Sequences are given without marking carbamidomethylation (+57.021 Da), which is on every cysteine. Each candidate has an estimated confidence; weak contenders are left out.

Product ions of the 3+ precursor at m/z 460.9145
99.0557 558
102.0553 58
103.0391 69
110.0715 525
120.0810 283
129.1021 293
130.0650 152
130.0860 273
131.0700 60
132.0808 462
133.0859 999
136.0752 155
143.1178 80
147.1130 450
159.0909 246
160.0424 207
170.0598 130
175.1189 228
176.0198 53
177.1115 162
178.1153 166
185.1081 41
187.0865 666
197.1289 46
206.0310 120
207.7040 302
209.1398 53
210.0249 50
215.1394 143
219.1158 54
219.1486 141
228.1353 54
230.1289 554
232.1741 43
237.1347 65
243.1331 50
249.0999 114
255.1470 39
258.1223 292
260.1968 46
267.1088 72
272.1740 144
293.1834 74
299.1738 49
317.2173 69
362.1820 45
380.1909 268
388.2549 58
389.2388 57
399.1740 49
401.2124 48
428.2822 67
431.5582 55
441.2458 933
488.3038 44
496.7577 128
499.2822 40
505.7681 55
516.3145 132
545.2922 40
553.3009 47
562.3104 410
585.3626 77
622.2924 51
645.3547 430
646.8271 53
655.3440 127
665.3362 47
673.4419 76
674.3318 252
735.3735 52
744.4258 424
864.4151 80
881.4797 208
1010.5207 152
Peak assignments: 147.1130 -> y1+, 260.1968 -> y2+, 317.2173 -> y3+, 388.2549 -> y4+, 516.3145 -> y5+, 645.3547 -> y6+, 744.4258 -> y7+, 881.4797 -> y8+, 441.2458 -> y8++, 1010.5207 -> y9+, 505.7681 -> y9++, 562.3104 -> y10++, 655.3440 -> y11++, 258.1223 -> b2+, 129.1021 -> y1-H2O+, 130.0860 -> y1-NH3+, 499.2822 -> y5-NH3+, 496.7577 -> y9-H2O++, 553.3009 -> y10-H2O++, 646.8271 -> y11-NH3++, 230.1289 -> a2+, 209.1398 -> int. HV-CO, 215.1394 -> int. LE-CO, 237.1347 -> int. HV, 243.1331 -> int. LE, 249.0999 -> int. EH-H2O, 267.1088 -> int. EH, 362.1820 -> int. LEH-H2O, 380.1909 -> int. LEH, 102.0553 -> Imm-E, 110.0715 -> Imm-H, 159.0909 -> Imm-W
Candidate peptides: {"AWLEHVEQAGIK": 0.99}
Monoisotopic mass: 1379.7197 Da
Precursor error: +1.4 ppm
Explained intensity: 51%
From protein: Uncharacterized protein (RAM_05330, A0A9R0NRX6)
Taxon: Amycolatopsis mediterranei
Measured neutral mass: 1379.722 Da
Looks chimeric with: FNHLLATPVIEK [z=3] - 389.2388 -> y3+, 399.1740 -> b3+, 488.3038 -> y4+, 585.3626 -> y5+

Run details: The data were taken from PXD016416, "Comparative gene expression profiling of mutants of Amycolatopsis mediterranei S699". Sample from Amycolatopsis mediterranei S699. Conditions of this sample: material: cells. Proteins were subjected to digestion with trypsin. Acquisition was done on Q Exactive.